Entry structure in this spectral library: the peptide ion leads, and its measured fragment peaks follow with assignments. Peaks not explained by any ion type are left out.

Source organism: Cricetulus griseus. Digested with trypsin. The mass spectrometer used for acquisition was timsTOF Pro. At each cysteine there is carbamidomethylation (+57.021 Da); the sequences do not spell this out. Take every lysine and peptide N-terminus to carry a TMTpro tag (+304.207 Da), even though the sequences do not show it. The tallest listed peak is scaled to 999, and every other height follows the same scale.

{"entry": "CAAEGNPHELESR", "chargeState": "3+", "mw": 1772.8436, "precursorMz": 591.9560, "ms2": [[110.074, 999, "H immonium"], [245.124, 65, "y2-NH3"], [262.152, 73, "y2"], [434.217, 89, "y7^2"], [465.244, 134, "b1"], [504.284, 162, "y4"], [536.277, 283, "b2"], [579.323, 62, "a3"], [607.318, 371, "b3"], [633.319, 565, "y5"], [770.384, 336, "y6"], [793.390, 126, "b5"], [867.430, 300, "y7"], [907.433, 176, "b6"]]}
Confidence in the match: high

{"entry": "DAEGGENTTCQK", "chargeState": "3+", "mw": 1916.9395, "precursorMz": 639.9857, "ms2": [[420.241, 207, "b1"], [451.319, 607, "y1"], [463.284, 98, "a2"], [491.277, 498, "b2"], [562.352, 402, "y2-NH3"], [579.374, 444, "y2"], [592.329, 90, "a3"], [620.319, 743, "b3"], [659.332, 159, "b4-H2O"], [677.346, 472, "b4"], [734.366, 999, "b5"], [739.405, 898, "y3"], [835.408, 168, "a6"], [840.448, 210, "y4"], [863.404, 631, "b6"], [977.447, 382, "b7"], [1078.484, 173, "b8"]]}
Confidence in the match: high